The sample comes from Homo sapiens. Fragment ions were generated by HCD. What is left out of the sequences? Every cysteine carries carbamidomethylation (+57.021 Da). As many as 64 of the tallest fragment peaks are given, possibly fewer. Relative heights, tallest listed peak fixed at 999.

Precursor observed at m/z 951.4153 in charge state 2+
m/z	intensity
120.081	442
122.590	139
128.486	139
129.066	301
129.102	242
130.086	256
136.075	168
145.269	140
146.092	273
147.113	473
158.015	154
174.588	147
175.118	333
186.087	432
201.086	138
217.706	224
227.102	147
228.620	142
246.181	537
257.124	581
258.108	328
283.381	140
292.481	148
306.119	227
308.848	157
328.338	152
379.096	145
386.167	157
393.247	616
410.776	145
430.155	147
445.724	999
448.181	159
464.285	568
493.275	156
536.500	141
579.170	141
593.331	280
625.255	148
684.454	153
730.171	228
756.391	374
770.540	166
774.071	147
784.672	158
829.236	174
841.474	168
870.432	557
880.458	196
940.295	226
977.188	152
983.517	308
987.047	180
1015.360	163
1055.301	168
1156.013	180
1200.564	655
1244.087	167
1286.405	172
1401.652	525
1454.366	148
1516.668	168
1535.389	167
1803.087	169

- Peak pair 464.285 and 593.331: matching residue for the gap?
  The observed gap, 129.046, agrees with the residue mass of glutamate (E), 129.043.

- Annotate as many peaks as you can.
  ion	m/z
y1	147.113
y2	246.181
y3	393.247
y4	464.285
y5	593.331
y6	756.391
y7	870.432
y8	983.517
y10	1200.564
y12	1401.652
y13	1516.668
b2	129.066
b3	257.124
b4	386.167
y1-H2O	129.102
y1-NH3	130.086
int GQ	186.087
int EA	201.086
int QE	258.108
int GQED	430.155
imm. F	120.081
imm. Y	136.075

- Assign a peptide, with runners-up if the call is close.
  1. AGQEDSNGCINYEAFVK | probable

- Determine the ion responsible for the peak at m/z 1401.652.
  For m/z 1401.652, the assignment is y12: the last 12 residues (SNGCINYEAFVK), charge 1+.